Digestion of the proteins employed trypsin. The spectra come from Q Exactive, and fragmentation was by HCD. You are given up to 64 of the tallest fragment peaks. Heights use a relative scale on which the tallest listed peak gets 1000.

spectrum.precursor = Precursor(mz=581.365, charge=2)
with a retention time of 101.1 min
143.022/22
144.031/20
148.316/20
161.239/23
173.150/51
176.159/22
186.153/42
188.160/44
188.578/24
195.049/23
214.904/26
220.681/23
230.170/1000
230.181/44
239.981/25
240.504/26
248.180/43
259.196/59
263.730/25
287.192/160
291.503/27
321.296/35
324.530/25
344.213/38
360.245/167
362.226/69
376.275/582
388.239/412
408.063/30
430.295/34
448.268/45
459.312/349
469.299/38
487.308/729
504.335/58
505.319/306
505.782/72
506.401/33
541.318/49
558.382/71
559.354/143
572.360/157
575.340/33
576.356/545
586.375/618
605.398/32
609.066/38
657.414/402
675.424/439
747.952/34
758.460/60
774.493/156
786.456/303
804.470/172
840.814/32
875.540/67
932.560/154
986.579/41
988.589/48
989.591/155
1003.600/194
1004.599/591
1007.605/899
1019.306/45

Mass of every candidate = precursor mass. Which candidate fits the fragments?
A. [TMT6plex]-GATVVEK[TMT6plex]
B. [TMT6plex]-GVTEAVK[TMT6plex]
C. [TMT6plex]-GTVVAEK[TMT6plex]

Option C: [TMT6plex]-GTVVAEK[TMT6plex]. Number of matched b and y ions: 6 for A, 6 for B and 12 for C.

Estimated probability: 0.99
Fragment ions:
- y1, 376.275
- y2, 505.319
- y3, 576.356
- y4, 675.424
- y5, 774.493
- y6, 875.540
- b1, 287.192
- b2, 388.239
- b3, 487.308
- b4, 586.375
- b5, 657.414
- b6, 786.456
- b3-H2O, 469.299
- a1, 259.196
- a2, 360.245
- a3, 459.312
- a4, 558.382
- a6, 758.460
- prec-H2O++, 572.360
- intact tag, 230.170